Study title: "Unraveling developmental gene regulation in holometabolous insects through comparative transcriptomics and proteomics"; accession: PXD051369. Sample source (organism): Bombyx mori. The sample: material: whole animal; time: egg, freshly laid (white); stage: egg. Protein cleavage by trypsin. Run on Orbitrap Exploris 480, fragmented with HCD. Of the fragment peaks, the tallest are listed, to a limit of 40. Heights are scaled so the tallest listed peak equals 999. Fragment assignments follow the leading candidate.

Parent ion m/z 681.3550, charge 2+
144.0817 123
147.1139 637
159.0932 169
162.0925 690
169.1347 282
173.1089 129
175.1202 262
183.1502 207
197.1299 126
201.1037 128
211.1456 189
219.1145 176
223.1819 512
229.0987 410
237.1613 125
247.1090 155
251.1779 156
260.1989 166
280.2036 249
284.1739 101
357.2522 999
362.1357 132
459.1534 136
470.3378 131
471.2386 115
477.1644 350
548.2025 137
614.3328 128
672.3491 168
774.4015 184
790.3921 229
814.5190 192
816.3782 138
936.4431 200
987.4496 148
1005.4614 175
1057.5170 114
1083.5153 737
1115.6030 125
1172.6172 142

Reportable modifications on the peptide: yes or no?
Yes, the peptide carries acetylation on the N-terminus.

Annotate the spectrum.
- 147.1139: y1
- 162.0925: a1
- 183.1502: internal IP-CO
- 211.1456: internal IP
- 219.1145: a2
- 229.0987: b2-H2O
- 247.1090: b2
- 260.1989: y2
- 357.2522: y3
- 362.1357: b3
- 459.1534: b4-H2O
- 470.3378: y4
- 477.1644: b4
- 548.2025: b5
- 672.3491: precursor-H2O 2+
- 987.4496: b9-H2O
- 1005.4614: b9
- 1115.6030: y10
- 1172.6172: y11

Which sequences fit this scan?
1. (+42.01)-FGDDASEKIPLK: 0.90

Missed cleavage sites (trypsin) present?
Missed cleavage count: 1; located after K8.